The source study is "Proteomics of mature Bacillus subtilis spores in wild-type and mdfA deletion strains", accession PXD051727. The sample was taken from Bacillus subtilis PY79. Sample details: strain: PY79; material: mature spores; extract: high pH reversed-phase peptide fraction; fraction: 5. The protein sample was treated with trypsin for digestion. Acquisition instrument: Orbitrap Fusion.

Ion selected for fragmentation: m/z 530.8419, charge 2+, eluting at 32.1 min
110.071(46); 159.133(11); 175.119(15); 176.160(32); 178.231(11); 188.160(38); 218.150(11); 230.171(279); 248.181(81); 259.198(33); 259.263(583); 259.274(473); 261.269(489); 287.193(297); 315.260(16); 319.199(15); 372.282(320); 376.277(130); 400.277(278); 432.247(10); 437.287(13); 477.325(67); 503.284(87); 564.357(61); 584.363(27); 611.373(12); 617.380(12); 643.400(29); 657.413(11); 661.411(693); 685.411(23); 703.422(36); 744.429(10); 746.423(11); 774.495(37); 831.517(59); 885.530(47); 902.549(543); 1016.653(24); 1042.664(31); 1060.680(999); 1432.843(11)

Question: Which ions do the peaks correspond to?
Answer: 175.119 y1; 661.411 y5; 774.495 y6; 287.193 b1; 400.277 b2; 259.198 a1; 372.282 a2; 1060.680 p; 230.171 cleaved tag

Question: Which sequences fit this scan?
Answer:
#1 (+229.16)-GILIM(+15.99)IR 90%

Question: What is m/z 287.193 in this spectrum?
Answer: m/z 287.193 = b1; the first residue (G), charge 1+.